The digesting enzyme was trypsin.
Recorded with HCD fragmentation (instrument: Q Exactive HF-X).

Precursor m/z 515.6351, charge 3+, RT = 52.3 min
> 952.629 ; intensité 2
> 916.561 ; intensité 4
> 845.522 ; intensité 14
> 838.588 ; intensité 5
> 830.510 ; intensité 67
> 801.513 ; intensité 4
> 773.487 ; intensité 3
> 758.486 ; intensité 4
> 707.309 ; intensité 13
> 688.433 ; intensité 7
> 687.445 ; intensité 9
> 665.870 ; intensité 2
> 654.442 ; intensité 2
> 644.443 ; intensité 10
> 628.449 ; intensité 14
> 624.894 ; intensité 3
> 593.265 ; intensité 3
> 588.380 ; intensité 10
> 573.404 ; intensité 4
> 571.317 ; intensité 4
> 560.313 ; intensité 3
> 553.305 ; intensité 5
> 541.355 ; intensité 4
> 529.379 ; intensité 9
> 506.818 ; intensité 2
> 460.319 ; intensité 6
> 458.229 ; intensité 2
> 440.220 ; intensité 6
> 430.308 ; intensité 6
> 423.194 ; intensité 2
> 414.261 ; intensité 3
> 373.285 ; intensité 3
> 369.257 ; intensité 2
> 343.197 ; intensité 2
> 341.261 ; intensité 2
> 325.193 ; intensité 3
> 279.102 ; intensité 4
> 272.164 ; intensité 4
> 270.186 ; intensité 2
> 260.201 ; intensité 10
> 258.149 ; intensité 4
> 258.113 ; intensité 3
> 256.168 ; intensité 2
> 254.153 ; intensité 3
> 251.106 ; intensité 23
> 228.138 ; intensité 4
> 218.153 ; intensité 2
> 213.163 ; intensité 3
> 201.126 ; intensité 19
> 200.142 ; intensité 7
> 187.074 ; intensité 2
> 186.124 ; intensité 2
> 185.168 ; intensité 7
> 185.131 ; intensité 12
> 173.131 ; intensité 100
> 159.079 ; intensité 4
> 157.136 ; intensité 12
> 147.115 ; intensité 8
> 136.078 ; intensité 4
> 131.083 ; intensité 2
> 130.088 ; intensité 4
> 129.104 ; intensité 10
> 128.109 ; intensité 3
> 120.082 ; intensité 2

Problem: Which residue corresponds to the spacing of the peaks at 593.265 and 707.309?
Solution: The residue matching the gap of 114.044 is asparagine (N), residue mass 114.043.

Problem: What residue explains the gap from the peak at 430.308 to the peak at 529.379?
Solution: Taking the difference yields 99.071, in agreement with valine (V), residue mass 99.068.

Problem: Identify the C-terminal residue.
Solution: Lysine, K.

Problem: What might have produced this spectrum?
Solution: DYEGKNPLVVGILK (confidence 99%)

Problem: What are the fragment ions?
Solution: 147.12 [y1], 260.20 [y2], 373.29 [y3], 430.31 [y4], 529.38 [y5], 628.45 [y6], 838.59 [y8], 952.63 [y9], 279.10 [b2], 593.27 [b5], 707.31 [b6], 129.10 [y1-H2O], 130.09 [y1-NH3], 624.89 [y12-H2O++], 251.11 [a2], 256.17 [int VVG], 270.19 [int VGI], 325.19 [int NPL], 369.26 [int LVVG], 136.08 [immonium Y]
Probable co-eluting peptide: SIGEAISILK [z=2] - 201.13 [b2], 258.15 [b3], 458.23 [b5], 460.32 [y4], 571.32 [b6], 573.40 [y5], 644.44 [y6], 773.49 [y7], 830.51 [y8]